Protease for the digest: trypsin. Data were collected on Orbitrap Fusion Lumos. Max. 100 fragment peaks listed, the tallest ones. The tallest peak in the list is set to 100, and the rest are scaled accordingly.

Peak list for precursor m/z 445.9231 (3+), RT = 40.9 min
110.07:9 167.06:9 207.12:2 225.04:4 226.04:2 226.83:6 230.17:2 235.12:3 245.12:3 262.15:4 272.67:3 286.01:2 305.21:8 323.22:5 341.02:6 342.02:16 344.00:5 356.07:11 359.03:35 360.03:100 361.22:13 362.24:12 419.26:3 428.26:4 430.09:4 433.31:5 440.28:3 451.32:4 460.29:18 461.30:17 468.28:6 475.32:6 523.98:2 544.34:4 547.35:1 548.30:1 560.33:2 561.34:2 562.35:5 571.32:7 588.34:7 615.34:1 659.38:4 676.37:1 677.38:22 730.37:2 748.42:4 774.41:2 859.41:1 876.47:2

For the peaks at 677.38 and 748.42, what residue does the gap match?
The gap is 71.04, which matches alanine (A), residue mass 71.04.

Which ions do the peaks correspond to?
262.15 [y2 +SR], 361.22 [y3 +V], 460.29 [y4 +V], 588.34 [y5 +Q], 659.38 [y6 +A], 774.41 [y7 +D], 362.24 [b1 +(tmtpro)-G], 461.30 [b2 +V], 562.35 [b3 +T], 677.38 [b4 +D], 748.42 [b5 +A], 876.47 [b6 +Q], 245.12 [y2-NH3], 571.32 [y5-NH3], 544.34 [b3-H2O], 433.31 [a2], 305.21 [cleaved tag]

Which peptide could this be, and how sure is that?
1. (tmtpro)-GVTDAQVVSR (99%)

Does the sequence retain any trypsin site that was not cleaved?
No.

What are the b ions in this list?
b1, b2, b3, b4, b5 and b6.

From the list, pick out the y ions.
y2, y3, y4, y5, y6 and y7.

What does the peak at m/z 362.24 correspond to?
The annotation at m/z 362.24 is b1, which stands for the first residue (G), charge 1+.